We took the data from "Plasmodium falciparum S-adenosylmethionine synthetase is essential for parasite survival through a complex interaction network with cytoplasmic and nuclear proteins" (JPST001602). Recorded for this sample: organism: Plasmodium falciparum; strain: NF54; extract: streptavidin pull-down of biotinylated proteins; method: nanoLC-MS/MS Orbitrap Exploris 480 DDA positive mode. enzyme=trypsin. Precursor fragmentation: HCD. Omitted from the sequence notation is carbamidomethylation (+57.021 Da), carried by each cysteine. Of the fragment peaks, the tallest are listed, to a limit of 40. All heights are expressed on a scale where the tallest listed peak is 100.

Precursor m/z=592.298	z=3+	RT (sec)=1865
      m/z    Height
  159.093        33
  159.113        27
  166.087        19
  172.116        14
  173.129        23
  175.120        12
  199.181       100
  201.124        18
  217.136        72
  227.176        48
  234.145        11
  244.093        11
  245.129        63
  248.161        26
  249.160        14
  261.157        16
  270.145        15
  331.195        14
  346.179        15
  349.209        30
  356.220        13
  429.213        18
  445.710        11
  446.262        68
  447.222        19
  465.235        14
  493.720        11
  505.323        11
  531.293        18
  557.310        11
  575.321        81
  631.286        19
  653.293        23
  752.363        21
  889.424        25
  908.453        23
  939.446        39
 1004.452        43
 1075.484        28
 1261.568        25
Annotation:
159.093	imm. W
175.120	y1
199.181	a2
227.176	b2
493.720	y8-H2O(2+)
631.286	y10(2+)
653.293	y5
752.363	y6
889.424	y7
1004.452	y8
1075.484	y9
1261.568	y10
Assignment: ILSTVWAN(deam)HVSDEFR, 98%
PTMs: deamidation on N8
Chemical formula: C80H119N21O25
Monoisotopic mass: 1773.8686 Da
Explained intensity: 35%
Cleavages seen: 8 of 14
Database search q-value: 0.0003
Residues the ladder does not order: S3-V5, S11-F14